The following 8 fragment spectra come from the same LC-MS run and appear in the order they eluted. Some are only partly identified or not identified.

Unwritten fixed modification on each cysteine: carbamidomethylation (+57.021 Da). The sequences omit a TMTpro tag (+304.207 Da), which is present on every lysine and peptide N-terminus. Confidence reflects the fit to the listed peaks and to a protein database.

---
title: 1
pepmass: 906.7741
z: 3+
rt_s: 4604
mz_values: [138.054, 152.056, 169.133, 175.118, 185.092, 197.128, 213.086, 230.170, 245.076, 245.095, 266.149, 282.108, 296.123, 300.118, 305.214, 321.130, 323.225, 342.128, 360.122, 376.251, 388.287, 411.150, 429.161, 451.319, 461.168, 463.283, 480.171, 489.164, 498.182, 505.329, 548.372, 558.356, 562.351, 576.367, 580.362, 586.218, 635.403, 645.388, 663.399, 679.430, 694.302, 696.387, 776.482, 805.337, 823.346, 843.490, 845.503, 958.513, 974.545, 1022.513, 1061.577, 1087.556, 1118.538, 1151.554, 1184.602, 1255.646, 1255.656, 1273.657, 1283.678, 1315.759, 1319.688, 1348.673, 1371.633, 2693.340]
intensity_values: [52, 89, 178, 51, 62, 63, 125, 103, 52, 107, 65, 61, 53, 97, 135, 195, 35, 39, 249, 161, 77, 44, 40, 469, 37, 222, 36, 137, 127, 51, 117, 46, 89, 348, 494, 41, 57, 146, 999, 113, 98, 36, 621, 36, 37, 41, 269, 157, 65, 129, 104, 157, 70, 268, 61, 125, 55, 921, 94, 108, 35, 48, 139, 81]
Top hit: ASLSPM[+15.9949]DEPVPDSES[+79.9663]PVEK (firm, 98%)
Assignments: 169.133 internal-PV-28 | 185.092 internal-SP | 197.128 internal-PV | 213.086 internal-PD | 245.076 internal-DE | 245.095 internal-PM[+15.9949] | 282.108 internal-PDS-18 | 300.118 internal-PDS | 305.214 cleaved tag | 342.128 internal-DEP | 360.122 internal-PM[+15.9949]D | 376.251 b1 | 429.161 internal-PDSE | 451.319 y1 | 463.283 b2 | 489.164 internal-PM[+15.9949]DE | 548.372 a3 | 558.356 b3-18 | 562.351 y2-18 | 576.367 b3 | 580.362 y2 | 586.218 internal-PM[+15.9949]DEP | 635.403 a4 | 645.388 b4-18 | 663.399 b4 | 679.430 y3 | 776.482 y4 | 843.490 b6-64 | 845.503 y5-98 | 958.513 b7-64 | 974.545 y6-98 | 1022.513 b7 | 1061.577 y7-98 | 1087.556 b8-64 | 1151.554 b8 | 1184.602 b9-64 | 1273.657 y9-98 | 1283.678 b10-64 | 1371.633 y9

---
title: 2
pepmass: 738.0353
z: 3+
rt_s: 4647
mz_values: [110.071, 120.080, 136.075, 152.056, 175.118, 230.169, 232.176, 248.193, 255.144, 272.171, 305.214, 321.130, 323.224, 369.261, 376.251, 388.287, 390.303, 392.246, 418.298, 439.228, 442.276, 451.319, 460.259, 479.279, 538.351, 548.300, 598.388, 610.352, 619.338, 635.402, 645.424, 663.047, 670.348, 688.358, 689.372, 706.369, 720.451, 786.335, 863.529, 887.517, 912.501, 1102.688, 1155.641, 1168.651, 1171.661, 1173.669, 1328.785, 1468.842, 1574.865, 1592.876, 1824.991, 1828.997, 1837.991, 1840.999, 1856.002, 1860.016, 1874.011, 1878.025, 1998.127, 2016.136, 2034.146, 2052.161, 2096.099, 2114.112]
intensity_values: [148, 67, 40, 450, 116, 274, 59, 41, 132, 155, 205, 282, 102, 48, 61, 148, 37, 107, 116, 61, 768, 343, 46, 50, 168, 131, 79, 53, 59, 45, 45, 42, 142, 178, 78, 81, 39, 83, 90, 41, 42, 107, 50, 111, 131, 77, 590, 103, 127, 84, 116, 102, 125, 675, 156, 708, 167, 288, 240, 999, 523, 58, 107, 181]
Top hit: SSS[+79.9663]AS[+79.9663]PELKDGLPR (good, 95%)
Assignments: 175.118 y1 | 255.144 y2-17 | 272.171 y2 | 305.214 cleaved tag | 392.246 b1 | 442.276 y4 | 479.279 b2 | 548.300 b3-98 | 619.338 b4-98 | 786.335 b5-98 | 887.517 internal-PELKD | 1102.688 y7 | 1328.785 y9 | 1468.842 y11-98

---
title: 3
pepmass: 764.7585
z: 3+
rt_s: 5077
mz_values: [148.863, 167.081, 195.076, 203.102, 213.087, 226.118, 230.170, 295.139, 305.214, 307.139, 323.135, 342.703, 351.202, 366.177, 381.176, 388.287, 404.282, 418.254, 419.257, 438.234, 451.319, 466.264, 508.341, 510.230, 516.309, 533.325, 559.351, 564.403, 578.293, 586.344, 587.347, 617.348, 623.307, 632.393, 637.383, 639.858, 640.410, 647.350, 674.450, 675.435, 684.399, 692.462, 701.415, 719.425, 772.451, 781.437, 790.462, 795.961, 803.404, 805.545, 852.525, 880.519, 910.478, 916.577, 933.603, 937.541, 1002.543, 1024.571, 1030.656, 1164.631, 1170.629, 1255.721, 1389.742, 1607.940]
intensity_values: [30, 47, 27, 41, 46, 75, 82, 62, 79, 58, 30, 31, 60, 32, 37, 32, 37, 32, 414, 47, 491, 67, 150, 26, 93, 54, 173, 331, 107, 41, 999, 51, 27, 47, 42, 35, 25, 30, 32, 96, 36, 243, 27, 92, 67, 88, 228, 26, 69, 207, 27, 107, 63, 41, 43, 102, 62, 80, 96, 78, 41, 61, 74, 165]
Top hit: NPAPPVGSAS[+79.9663]PQLQIK (good, 95%)
Assignments: 226.118 internal-PQ | 305.214 cleaved tag | 351.202 internal-PPVG | 419.257 b1 | 438.234 internal-PPVGS | 451.319 y1 | 516.309 b2 | 559.351 a3 | 564.403 y2 | 587.347 b3 | 674.450 y3-18 | 675.435 y3-17 | 684.399 b4 | 692.462 y3 | 805.545 y4 | 852.525 a6 | 880.519 b6 | 916.577 y5-17 | 933.603 y5 | 937.541 b7 | 1024.571 b8 | 1030.656 y6 | 1164.631 b10-98 | 1389.742 b12-98 | 1607.940 y13-98

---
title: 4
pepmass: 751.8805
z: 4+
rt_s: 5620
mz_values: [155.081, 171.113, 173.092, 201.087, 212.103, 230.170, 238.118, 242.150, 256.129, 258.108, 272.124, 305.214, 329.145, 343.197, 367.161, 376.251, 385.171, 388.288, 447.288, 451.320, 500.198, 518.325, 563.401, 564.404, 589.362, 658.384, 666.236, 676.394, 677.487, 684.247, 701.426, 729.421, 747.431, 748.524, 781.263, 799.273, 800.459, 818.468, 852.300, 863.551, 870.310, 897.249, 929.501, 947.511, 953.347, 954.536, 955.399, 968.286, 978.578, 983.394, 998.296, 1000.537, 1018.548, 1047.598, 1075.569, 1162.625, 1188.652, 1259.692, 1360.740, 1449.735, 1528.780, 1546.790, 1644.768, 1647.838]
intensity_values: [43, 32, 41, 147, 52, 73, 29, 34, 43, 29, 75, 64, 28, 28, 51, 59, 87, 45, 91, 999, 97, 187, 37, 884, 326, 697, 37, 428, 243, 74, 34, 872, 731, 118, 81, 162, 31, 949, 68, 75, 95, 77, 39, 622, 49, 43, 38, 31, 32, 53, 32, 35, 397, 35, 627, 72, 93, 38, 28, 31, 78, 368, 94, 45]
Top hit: AAAASAAEAGIATPGTEDS[+79.9663]DDALLK (good, 90%); alternatively AAAASAAEAGIATPGT[+79.9663]EDSDDALLK (speculative, 5%)
Assignments, taking the likeliest candidate: 155.081 internal-PG | 171.113 internal-GI | 173.092 internal-AT | 201.087 internal-AE | 238.118 internal-TPG-18 | 242.150 internal-AGI | 256.129 internal-TPG | 258.108 internal-EAG | 272.124 internal-AAE | 305.214 cleaved tag | 329.145 internal-AEAG | 343.197 internal-GIAT | 376.251 b1 | 385.171 internal-PGTE | 447.288 b2 | 451.320 y1 | 500.198 internal-PGTED | 518.325 b3 | 564.404 y2 | 589.362 b4 | 658.384 b5-18 | 676.394 b5 | 677.487 y3 | 729.421 b6-18 | 747.431 b6 | 748.524 y4 | 800.459 b7-18 | 818.468 b7 | 863.551 y5 | 929.501 b8-18 | 947.511 b8 | 978.578 y6 | 1000.537 b9-18 | 1018.548 b9 | 1047.598 y7-98 | 1075.569 b10 | 1162.625 y8-98 | 1188.652 b11 | 1259.692 b12 | 1360.740 b13 | 1449.735 y11-98 | 1546.790 y12-98 | 1644.768 y12 | 1647.838 y13-98

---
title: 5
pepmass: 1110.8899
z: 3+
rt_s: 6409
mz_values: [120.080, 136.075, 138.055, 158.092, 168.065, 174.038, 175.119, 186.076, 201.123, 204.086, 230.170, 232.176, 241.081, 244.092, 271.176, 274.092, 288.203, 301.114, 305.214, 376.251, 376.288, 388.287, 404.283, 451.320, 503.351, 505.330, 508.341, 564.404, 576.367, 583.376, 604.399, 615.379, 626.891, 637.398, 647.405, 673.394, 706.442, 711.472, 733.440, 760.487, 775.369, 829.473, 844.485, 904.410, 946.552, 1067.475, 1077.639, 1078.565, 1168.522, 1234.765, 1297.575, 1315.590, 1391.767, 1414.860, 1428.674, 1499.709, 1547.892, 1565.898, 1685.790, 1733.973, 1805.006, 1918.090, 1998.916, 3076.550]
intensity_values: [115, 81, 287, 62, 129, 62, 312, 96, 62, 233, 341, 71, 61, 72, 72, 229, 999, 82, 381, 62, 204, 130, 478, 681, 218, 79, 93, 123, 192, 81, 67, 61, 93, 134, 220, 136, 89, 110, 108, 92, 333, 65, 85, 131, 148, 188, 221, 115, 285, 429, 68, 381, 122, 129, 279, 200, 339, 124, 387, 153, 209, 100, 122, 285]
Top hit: VVTEKS[+79.9663]PTDWALFTYEGNSNDIR (good, 95%)
Assignments: 120.080 immonium F | 136.075 immonium Y | 158.092 y1-17 | 175.119 y1 | 201.123 internal-VT | 271.176 y2-17 | 288.203 y2 | 301.114 internal-EGN | 305.214 cleaved tag | 376.288 a1 | 404.283 b1 | 503.351 b2 | 583.376 b5^2 | 604.399 b3 | 733.440 b4 | 775.369 y7 | 904.410 y8 | 1067.475 y9 | 1168.522 y10 | 1234.765 b6-98 | 1297.575 y11-18 | 1315.590 y11 | 1428.674 y12 | 1499.709 y13 | 1547.892 b9-98 | 1685.790 y14 | 1733.973 b10-98 | 1805.006 b11-98 | 1918.090 b12-98 | 1998.916 y17

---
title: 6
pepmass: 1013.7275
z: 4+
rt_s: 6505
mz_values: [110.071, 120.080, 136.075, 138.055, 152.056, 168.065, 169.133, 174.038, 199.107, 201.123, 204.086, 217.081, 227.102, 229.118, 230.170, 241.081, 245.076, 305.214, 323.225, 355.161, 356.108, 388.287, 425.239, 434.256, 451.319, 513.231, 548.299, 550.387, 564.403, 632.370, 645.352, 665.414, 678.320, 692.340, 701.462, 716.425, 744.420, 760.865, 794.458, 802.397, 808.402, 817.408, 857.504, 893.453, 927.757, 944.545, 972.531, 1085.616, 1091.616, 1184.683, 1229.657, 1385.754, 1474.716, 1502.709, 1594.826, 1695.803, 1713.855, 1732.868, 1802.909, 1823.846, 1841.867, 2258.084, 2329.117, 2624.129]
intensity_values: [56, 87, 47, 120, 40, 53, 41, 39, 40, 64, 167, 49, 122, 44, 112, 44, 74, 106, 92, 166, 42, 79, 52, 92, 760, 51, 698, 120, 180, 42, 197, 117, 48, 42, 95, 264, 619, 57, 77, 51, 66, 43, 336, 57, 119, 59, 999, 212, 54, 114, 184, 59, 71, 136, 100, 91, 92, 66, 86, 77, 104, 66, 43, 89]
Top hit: ENPVLDIVSNPEQS[+79.9663]AVEQGDS[+79.9663]NSSFNEHLK (speculative, 20%); alternatively ENPVLDIVSNPEQSAVEQGDSNS[+79.9663]S[+79.9663]FNEHLK (speculative, 15%); alternatively ENPVLDIVSNPEQSAVEQGDS[+79.9663]NSS[+79.9663]FNEHLK (speculative, 15%); alternatively ENPVLDIVSNPEQSAVEQGDS[+79.9663]NS[+79.9663]SFNEHLK (speculative, 15%); alternatively anything else (speculative, 35%)
Assignments, taking the likeliest candidate: 110.071 immonium H | 120.080 immonium F | 199.107 internal-PE-28 | 201.123 internal-LD-28 | 227.102 internal-PE | 229.118 internal-LD | 305.214 cleaved tag | 355.161 internal-PEQ | 425.239 internal-PVLD | 434.256 b1 | 451.319 y1 | 548.299 b2 | 564.403 y2 | 645.352 b3 | 701.462 y3 | 716.425 a4 | 744.420 b4 | 857.504 b5 | 944.545 y5 | 972.531 b6 | 1085.616 b7 | 1091.616 y6 | 1184.683 b8 | 1385.754 b10 | 1594.826 b12-17

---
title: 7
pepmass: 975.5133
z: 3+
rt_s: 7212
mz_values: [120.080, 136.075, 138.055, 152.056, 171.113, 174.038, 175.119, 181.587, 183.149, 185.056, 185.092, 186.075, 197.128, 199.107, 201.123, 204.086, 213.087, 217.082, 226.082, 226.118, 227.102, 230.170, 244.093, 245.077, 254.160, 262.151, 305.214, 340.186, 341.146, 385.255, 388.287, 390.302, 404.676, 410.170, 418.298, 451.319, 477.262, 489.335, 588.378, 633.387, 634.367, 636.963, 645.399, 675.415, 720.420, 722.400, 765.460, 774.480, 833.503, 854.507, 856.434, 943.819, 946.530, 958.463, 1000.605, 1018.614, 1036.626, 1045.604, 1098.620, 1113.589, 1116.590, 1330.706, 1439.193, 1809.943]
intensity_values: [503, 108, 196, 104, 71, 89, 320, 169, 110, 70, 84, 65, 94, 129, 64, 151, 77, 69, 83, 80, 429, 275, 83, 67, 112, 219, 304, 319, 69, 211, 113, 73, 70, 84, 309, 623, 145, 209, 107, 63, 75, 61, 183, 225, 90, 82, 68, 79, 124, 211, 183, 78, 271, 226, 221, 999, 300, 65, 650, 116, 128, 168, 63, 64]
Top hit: LAWVGDVFTTTPTDPRPLTS[+79.9663]PLR (good, 85%); alternatively LAWVGDVFTTTPTDPRPLT[+79.9663]SPLR (speculative, 5%)
Assignments, taking the likeliest candidate: 120.080 immonium F | 175.119 y1 | 305.214 cleaved tag | 385.255 y3 | 390.302 a1 | 418.298 b1 | 489.335 b2 | 675.415 b3 | 765.460 y7-98 | 774.480 b4 | 946.530 b6 | 1018.614 y9-98 | 1045.604 b7 | 1116.590 y9

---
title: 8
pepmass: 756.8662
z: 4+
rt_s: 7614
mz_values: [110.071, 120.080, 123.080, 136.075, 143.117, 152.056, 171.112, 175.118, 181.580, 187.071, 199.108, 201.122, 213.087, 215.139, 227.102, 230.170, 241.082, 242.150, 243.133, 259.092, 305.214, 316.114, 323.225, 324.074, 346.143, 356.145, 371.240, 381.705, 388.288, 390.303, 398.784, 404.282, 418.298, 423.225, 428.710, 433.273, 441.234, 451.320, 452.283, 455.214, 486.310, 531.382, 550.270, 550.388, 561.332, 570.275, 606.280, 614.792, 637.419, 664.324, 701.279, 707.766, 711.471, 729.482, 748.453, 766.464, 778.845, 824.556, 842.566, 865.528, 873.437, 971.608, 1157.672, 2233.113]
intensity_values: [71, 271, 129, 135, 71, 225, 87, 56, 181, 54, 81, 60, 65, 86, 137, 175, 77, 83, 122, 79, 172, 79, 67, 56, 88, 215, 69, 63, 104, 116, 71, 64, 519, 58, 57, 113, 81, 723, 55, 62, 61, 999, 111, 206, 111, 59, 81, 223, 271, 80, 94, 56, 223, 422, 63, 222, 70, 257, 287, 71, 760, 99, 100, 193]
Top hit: QQDS[+79.9663]QPEEVMDVLEM[+15.9949]VESVK (tentative, 50%); alternatively QQDS[+79.9663]QPEEVM[+15.9949]DVLEMVESVK (tentative, 40%)
Assignments, taking the likeliest candidate: 305.214 cleaved tag | 346.143 internal-VMD | 356.145 internal-PEE | 433.273 b1 | 451.320 y1 | 455.214 internal-PEEV | 550.388 y2 | 561.332 b2 | 637.419 y3 | 701.279 internal-PEEVMD | 748.453 y4-18 | 766.464 y4 | 865.528 y5 | 873.437 b5-98

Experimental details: Source species: Mus musculus. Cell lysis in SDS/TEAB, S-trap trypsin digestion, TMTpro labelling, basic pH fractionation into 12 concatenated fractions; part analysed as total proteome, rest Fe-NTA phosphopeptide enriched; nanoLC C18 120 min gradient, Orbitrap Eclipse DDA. Sample details: material: chondrocytes; extract: phosphopeptide enriched (Fe-NTA); fraction: 02. Digestion was done with trypsin.